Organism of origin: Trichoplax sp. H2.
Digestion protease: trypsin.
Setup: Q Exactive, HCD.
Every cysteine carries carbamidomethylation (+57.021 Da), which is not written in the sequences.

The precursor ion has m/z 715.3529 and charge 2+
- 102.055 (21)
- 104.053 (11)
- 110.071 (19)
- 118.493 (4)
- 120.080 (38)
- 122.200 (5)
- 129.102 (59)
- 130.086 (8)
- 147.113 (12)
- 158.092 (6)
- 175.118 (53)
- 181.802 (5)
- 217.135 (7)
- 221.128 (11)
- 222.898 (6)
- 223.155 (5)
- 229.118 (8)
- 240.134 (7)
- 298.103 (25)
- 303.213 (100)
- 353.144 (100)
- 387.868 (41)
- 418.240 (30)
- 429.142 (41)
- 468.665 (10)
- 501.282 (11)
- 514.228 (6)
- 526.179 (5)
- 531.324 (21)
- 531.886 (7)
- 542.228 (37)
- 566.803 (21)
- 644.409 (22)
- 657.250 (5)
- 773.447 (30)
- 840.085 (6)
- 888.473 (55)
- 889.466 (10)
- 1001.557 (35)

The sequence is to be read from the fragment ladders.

At charge 2+, a precursor m/z of 715.3529 gives a neutral mass of 1428.691 Da.

y ions: C-terminus first, starting mass water plus a proton (19.018):
y1 175.118: +156.100 = R
y2 303.213: +128.095 = K
y3 418.240: +115.027 = D
y4 531.324: +113.084 = L/I
y5 644.409: +113.085 = L/I
y6 773.447: +129.038 = E
y7 888.473: +115.026 = D
y8 1001.557: +113.084 = L/I
From the last y ion to the whole peptide (MH+): 428.14 = residues left unassigned

b series, read from the N-terminus, beginning at a proton (1.007):
b? 298.103: +297.096 = a gap (could be C(+57.02) + H, in either order)
b? 429.142: +131.039 = M
b? 542.228: +113.086 = L/I
b? 657.250: +115.022 = D

Putting the steps together: <297.096>MLDELLDKR. This is not a full sequence. I and L are not distinguished.

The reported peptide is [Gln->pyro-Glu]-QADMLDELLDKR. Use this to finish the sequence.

- [Gln->pyro-Glu]-QAD: calculated 297.096, observed 297.096
Whole peptide: calculated 1428.692 Da, measured 1428.691.

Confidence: almost certain
Annotated peaks: 102.055 = immonium E | 104.053 = immonium M | 158.092 = y1-NH3 | 175.118 = y1 | 229.118 = int. LD | 298.103 = b3 | 303.213 = y2 | 418.240 = y3 | 429.142 = b4 | 501.282 = y8^2 | 514.228 = a5 | 531.324 = y4 | 542.228 = b5 | 566.803 = y9^2 | 644.409 = y5 | 657.250 = b6 | 773.447 = y6 | 888.473 = y7 | 1001.557 = y8